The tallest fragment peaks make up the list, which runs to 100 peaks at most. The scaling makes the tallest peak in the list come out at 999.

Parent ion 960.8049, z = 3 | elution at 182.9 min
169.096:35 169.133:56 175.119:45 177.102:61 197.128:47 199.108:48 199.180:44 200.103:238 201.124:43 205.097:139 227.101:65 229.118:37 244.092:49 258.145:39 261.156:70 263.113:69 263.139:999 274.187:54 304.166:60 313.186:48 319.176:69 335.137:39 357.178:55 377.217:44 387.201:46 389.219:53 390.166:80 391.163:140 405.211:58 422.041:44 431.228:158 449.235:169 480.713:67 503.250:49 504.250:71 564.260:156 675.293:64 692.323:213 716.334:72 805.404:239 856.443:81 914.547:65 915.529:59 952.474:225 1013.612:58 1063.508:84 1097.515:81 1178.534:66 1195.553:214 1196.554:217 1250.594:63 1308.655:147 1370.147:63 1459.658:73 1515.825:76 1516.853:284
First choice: AAGFDGVEIHGANGYLLDQFLQDSTNK (90%)
Modified residues: none
Formula: C127H190N34O43
Theoretical neutral mass: 2879.3726 Da
Bonds covered: 9 of 26
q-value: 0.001
From protein: Xenobiotic reductase (xenB, Q9HW45)
Protein's organism: Pseudomonas aeruginosa
Precursor neutral mass: 2879.393 Da
Residues whose order the peaks leave open: A1-G3, F4-Y15, D18-Q19, S24-T25, N26-K27
Peaks accounted for:
y7: 805.40
b3: 200.10
y8: 952.47
y10 isotope: 1196.55
y10: 1195.55
y6: 692.32
y4: 449.24
y4-H2O: 431.23
y5: 564.26
internal-DQF: 391.16
y9-NH3: 1063.51
b15: 1459.66
y2: 261.16
y10-NH3: 1178.53
y6-NH3: 675.29
internal-LDQ: 357.18
internal-QFL: 389.22
internal-NGY: 335.14

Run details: The material is from Pseudomonas aeruginosa PAO1. Experimental condition: material: cells; medium: M9 minimal medium; time: 16 h (mid-log phase). The sample was digested using trypsin. The spectra were recorded on Q Exactive.